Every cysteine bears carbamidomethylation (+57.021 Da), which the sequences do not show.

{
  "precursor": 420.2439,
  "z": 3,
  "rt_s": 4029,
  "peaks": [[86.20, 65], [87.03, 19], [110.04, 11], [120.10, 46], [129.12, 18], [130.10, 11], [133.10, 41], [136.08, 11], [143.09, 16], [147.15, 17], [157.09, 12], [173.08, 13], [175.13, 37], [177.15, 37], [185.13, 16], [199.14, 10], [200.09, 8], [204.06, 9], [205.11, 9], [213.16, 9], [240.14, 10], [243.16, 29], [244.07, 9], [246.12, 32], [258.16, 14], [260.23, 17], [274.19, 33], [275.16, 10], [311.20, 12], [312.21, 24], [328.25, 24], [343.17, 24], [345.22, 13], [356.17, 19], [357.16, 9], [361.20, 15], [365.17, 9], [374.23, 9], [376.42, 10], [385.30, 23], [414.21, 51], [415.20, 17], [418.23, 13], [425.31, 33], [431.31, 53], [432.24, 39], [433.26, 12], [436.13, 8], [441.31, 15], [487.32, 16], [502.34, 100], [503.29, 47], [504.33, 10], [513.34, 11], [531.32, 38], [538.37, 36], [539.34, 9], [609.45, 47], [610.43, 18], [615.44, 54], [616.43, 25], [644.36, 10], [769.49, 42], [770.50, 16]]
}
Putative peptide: CLSAVILAGNIK [0.99]
Modified residues: only the fixed ones
Precursor mass error: -1.3 ppm
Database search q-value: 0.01
Species: Toxoplasma gondii
Stretches of unproven order: C1-L2, A4-V5
Assignments: 86.20 (imm(L/I)); 129.12 (y1-H2O); 133.10 (a1); 147.15 (y1); 246.12 (a2); 260.23 (y2); 274.19 (b2); 343.17 (b3-H2O); 361.20 (b3); 374.23 (y3); 431.31 (y4); 502.34 (y5); 513.34 (b5-H2O); 531.32 (b5); 615.44 (y6); 616.43 (y6 isotope); 644.36 (b6)

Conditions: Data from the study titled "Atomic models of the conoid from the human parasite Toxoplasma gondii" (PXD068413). The sample under study is from Toxoplasma gondii. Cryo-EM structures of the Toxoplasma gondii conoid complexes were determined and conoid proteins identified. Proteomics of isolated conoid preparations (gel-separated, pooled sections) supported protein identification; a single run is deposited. Digestion protease: trypsin. For these measurements the instrument was Orbitrap Eclipse. Fragment masses are of low resolution, good to about 0.5 m/z.